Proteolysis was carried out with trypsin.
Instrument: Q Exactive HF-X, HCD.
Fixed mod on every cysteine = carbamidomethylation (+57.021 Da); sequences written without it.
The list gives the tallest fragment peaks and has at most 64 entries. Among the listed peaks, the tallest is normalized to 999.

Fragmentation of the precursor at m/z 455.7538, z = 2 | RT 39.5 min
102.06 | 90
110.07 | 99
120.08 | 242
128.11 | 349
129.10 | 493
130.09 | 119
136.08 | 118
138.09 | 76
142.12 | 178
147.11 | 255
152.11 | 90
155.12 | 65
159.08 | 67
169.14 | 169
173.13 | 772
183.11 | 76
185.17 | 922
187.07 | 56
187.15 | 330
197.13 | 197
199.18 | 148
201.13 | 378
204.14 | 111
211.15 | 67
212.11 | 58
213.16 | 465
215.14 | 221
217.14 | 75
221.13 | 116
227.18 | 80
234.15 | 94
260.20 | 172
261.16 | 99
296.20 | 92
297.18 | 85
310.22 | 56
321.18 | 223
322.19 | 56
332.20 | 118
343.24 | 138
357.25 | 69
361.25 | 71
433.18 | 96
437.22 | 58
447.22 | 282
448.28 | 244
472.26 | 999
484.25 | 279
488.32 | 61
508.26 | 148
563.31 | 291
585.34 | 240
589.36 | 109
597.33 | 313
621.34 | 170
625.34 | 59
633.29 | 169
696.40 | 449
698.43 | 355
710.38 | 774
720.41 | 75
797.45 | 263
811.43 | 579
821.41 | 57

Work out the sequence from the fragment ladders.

The precursor at m/z 455.7538 with charge 2+ has a neutral mass of 909.493 Da.

With water plus a proton (19.018) as the starting point, the y ladder from the C-terminus reads:
y1 147.11: +128.09 = K
y2 260.20: +113.09 = L/I
y3 361.25: +101.05 = T
y4 448.28: +87.03 = S
y5 563.31: +115.03 = D
y6 710.38: +147.07 = F
y7 811.43: +101.05 = T
Between the last y ion and the whole peptide (MH+): 99.07 = V

The peptide that matches is VTFDSTLK, with a calculated mass of 909.481 Da. The steps do not tell L from I, so the letters chosen there are not shown by the ladders.

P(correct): 0.99
Ions assigned:
120.08 → imm. F
129.10 → y1-H2O
130.09 → y1-NH3
147.11 → y1
173.13 → a2
183.11 → b2-H2O
201.13 → b2
260.20 → y2
343.24 → y3-H2O
361.25 → y3
448.28 → y4
563.31 → y5
710.38 → y6
811.43 → y7